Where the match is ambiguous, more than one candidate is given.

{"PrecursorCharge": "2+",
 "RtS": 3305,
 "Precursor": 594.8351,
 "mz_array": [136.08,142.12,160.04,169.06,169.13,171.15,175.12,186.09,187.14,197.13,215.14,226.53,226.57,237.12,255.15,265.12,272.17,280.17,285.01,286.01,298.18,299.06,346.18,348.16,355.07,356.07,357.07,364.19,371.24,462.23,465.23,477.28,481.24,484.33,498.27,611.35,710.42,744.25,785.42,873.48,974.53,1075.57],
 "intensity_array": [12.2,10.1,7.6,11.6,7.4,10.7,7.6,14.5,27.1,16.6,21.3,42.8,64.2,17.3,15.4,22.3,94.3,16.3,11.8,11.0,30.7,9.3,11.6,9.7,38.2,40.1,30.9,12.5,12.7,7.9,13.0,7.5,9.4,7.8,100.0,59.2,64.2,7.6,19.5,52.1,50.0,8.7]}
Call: LTTYVIPEPR
Confidence: very high
Monoisotopic mass: 1187.6550 Da; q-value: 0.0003; Protein: Aspartate 1-decarboxylase (panD, A0A1M7SVH9); Position in protein: 55-64; Species: Fervidobacterium gondwanense; Precursor neutral mass: 1187.656 Da; Order not shown by the fragments: P7-E8
Fragment matches: y1 = 175.12, y2 = 272.17, y4 = 498.27, y5 = 611.35, y6 = 710.42, y7 = 873.48, y8 = 974.53, y9 = 1075.57, b2 = 215.14, y2-17 = 255.15, y4-17 = 481.24, b2-18 = 197.13, b3-18 = 298.18, a2 = 187.14, internal TY-28 = 237.12, internal TY = 265.12, internal TYV-18 = 346.18, internal TYV = 364.19, internal TTYV = 465.23, imm. Y = 136.08

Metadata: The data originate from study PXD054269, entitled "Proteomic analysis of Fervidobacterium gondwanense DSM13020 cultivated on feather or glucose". The sample analysed here came from Fervidobacterium gondwanense DSM 13020. Digest: trypsin. Recorded on Orbitrap Exploris 480.